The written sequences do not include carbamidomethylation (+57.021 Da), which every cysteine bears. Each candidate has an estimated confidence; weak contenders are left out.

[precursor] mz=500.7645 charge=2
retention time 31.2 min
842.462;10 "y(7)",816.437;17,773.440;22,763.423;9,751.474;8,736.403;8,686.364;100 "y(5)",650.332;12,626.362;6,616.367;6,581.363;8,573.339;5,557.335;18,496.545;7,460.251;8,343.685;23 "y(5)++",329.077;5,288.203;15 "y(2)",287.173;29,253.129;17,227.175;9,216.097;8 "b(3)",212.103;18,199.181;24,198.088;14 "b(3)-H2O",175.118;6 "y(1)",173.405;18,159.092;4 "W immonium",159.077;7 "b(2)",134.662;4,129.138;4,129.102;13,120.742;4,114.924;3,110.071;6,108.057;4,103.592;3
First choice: ASGVPWDLR
Match confidence: secure
Also possible: none found
Monoisotopic mass: 999.5138 Da | Bonds covered: 5 of 8 | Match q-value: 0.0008 | From protein: NADH-quinone oxidoreductase subunit D (nqo4, A0A0D8FXH2) | Residues: 282-290 | Neutral mass: 999.514 Da | Order not fixed by the main ion series: A1-S2, P5-D7

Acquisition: Source organism: Ferrimicrobium acidiphilum DSM 19497. Recorded for this sample: strain: DSM 19497; material: cells. Digest: trypsin. MS instrument: Orbitrap Fusion | fragmentation: HCD.